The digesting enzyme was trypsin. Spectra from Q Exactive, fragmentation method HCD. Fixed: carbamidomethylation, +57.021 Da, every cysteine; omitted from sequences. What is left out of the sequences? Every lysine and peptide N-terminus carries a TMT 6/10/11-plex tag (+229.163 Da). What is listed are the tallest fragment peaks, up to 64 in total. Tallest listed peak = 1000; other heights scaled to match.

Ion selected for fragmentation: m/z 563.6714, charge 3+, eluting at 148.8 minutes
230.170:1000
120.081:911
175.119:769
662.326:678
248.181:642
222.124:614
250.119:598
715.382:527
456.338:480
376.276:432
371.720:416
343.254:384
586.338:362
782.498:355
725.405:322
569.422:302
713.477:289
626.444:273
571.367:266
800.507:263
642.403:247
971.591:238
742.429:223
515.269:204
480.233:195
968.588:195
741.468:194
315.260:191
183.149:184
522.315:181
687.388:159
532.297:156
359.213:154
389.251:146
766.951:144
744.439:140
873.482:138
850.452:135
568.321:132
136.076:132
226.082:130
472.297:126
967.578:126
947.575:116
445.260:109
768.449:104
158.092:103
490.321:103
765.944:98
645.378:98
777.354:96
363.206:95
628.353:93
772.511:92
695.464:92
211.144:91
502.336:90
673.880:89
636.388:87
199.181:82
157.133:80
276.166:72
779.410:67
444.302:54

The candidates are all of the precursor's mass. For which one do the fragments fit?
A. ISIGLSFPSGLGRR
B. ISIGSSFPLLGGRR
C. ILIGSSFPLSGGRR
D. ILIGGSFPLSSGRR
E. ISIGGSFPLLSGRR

It is C, ILIGSSFPLSGGRR. Ion types: b and y; matched: 10 for A, 4 for B, 14 for C, 6 for D and 4 for E.

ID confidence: firm, 99%
Fragment matches: immonium F 120.081; y1-NH3 158.092; y1 175.119; internal PL-CO 183.149; internal PL 211.144; intact tag 230.170; a1 315.260; b1 343.254; y7-NH3²⁺ 363.206; y7²⁺ 371.720; y4 445.260; b2 456.338; y5-NH3 515.269; y5 532.297; internal PLSGGR 568.321; b3 569.422; b4 626.444; y6-NH3 628.353; y6 645.378; y13²⁺ 673.880; b5-H2O 695.464; b5 713.477; y7-NH3 725.405; y7 742.429; a6 772.511; b6-H2O 782.498; b6 800.507; b7 947.575